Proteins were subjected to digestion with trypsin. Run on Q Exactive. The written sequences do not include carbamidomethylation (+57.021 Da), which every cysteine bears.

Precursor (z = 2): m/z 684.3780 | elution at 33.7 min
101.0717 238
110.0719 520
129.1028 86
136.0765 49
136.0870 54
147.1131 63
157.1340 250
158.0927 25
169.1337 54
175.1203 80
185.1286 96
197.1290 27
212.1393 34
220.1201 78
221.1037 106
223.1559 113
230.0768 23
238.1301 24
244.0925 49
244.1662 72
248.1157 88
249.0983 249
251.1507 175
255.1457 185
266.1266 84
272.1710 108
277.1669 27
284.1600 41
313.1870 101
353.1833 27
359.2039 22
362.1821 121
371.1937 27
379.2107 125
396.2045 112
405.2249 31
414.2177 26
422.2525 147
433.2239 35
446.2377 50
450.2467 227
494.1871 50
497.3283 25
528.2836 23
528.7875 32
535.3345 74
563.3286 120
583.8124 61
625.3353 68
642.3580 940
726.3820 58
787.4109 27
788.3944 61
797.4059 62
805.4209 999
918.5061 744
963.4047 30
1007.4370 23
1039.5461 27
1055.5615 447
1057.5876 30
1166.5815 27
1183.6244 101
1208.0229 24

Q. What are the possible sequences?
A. AIQHLYPVSSPR (0.99)

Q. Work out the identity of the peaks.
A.
y1 +R: 175.1203
y2 +P: 272.1710
y3 +S: 359.2039
y4 +S: 446.2377
y6 +PV: 642.3580
y7 +Y: 805.4209
y8 +L: 918.5061
y9 +H: 1055.5615
y9^2: 528.2836
y10 +Q: 1183.6244
b2 +AI: 185.1286
b3 +Q: 313.1870
b4 +H: 450.2467
b5 +L: 563.3286
y1-17: 158.0927
y2-17: 255.1457
y6-17: 625.3353
y7-18: 787.4109
y7-17: 788.3944
b4-17: 433.2239
a2: 157.1340
a4: 422.2525
a5: 535.3345
int(PV-28): 169.1337
int(PV): 197.1290
int(HL-28): 223.1559
int(QH-28): 238.1301
int(HL): 251.1507
int(QH): 266.1266
int(PVS): 284.1600
int(PVSS): 371.1937
int(IQH): 379.2107
imm. Q: 101.0717
imm. H: 110.0719
imm. Y: 136.0765

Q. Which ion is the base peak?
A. The identity of the m/z 805.4209 peak is y7: the last 7 residues (YPVSSPR), charge 1+.